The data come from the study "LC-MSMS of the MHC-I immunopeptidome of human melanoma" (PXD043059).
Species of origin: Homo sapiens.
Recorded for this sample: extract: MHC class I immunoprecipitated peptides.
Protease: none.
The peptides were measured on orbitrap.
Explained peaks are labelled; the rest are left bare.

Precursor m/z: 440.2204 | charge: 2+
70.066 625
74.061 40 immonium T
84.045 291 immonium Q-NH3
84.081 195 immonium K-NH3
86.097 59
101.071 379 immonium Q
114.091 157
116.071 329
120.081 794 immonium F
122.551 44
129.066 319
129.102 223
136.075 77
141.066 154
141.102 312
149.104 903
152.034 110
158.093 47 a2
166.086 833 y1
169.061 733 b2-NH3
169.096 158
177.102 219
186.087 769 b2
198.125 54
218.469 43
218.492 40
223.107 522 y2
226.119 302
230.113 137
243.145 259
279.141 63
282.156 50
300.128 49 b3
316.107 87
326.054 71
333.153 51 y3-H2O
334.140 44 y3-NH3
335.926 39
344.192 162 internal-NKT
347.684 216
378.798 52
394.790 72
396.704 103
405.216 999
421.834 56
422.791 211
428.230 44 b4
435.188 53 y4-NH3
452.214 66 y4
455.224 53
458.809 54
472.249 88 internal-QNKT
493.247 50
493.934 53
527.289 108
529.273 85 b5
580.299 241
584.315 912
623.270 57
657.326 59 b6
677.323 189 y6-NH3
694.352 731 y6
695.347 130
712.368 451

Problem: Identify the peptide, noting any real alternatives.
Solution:
1. GQNKTQGF | near certain, 99%

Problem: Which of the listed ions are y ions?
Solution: y1, y2, y4 and y6.

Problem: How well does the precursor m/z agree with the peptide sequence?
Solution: Calculated m/z: 440.2196; error: +1.8 ppm.

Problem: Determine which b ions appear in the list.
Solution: b2, b3, b4, b5 and b6.